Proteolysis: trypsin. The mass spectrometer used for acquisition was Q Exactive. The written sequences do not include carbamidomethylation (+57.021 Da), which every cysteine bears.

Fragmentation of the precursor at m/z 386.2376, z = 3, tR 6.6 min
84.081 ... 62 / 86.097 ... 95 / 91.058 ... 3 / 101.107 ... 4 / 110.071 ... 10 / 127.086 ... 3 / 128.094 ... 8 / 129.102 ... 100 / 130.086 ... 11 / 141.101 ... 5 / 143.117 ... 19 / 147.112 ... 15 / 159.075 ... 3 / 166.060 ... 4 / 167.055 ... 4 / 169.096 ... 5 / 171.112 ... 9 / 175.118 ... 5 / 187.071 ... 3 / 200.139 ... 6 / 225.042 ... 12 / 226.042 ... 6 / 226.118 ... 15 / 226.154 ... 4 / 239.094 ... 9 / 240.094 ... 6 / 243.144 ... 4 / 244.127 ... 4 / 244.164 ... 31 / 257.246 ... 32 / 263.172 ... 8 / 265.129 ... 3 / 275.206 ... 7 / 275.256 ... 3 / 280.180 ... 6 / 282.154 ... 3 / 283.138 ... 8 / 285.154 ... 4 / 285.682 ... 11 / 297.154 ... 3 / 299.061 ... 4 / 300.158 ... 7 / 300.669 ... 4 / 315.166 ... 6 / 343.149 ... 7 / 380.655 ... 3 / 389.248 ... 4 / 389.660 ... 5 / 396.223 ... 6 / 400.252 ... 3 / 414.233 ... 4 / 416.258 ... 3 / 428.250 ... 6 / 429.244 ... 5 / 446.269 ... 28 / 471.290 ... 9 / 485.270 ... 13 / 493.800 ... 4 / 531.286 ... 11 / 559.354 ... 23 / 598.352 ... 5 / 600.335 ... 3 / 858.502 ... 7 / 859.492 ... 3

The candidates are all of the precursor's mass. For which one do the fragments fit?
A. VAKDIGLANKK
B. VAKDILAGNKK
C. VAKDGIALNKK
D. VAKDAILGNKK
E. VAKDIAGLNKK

D

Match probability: 0.99
Interpreted peaks:
84.081  imm(K-NH3)
86.097  imm(L/I)
101.107  imm(K)
129.102  y1-H2O
130.086  y1-NH3
141.101  b3-H2O 2+
143.117  a2
147.112  y1
171.112  b2
275.206  y2
280.180  y5 2+
285.154  int LGN
315.166  int AKD
389.248  y3
396.223  b4-H2O
414.233  b4
428.250  int KDAI
429.244  y4-NH3
446.269  y4
485.270  b5
493.800  y9 2+
559.354  y5
598.352  b6
858.502  y8